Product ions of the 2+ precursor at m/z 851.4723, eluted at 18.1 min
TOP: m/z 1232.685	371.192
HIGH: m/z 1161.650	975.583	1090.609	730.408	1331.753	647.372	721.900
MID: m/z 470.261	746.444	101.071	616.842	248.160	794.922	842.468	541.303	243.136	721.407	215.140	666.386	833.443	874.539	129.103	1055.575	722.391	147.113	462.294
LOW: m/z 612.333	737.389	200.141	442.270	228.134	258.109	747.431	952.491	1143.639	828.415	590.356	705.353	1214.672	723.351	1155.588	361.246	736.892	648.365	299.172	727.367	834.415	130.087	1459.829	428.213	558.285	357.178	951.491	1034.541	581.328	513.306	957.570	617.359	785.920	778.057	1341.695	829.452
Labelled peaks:
147.113,y1
248.160,y2
361.246,y3
462.294,y4
590.356,y6
647.372,y7
746.444,y8
874.539,y9
975.583,y10
1090.609,y11
1161.650,y12
581.328,y12 2+
1232.685,y13
616.842,y13 2+
1331.753,y14
666.386,y14 2+
1459.829,y15
730.408,y15 2+
794.922,y16 2+
243.136,b2
371.192,b3
470.261,b4
541.303,b5
612.333,b6
727.367,b7
828.415,b8
1055.575,b10
1341.695,b14
129.103,y1-H2O
130.087,y1-NH3
957.570,y10-H2O
1143.639,y12-H2O
1214.672,y13-H2O
721.407,y15-H2O 2+
721.900,y15-NH3 2+
785.920,y16-H2O 2+
215.140,a2
442.270,a4
513.306,a5
842.468,precursor-H2O 2+
200.141,internal QV-CO
228.134,internal QV
258.109,internal EQ
299.172,internal QVA
357.178,internal EQV
428.213,internal EQVA
101.071,Q immonium
Proposed peptide: LEQVAADTKVGGATLTK [confident, 99%]
Modified residues: none
Chemical formula: C73H128N20O26
Calculated mass: 1700.9309 Da
Backbone bonds with an ion: 15 of 16
From protein: Malate dehydrogenase (mdh, F0RGC3)
Protein positions: 203-219
Order not fixed by the main ion series: G12-A13

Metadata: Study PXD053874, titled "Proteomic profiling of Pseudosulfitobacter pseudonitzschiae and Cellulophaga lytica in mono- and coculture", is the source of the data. Species listed for the study: Cellulophaga lytica and Pseudosulfitobacter pseudonitzschiae. Recorded for this sample: material: cells from agar colonies; medium: RMAR agar (1.2% agar). Cleaved with trypsin. Mass spectrometer: Orbitrap Exploris 480. Fragmentation method: HCD.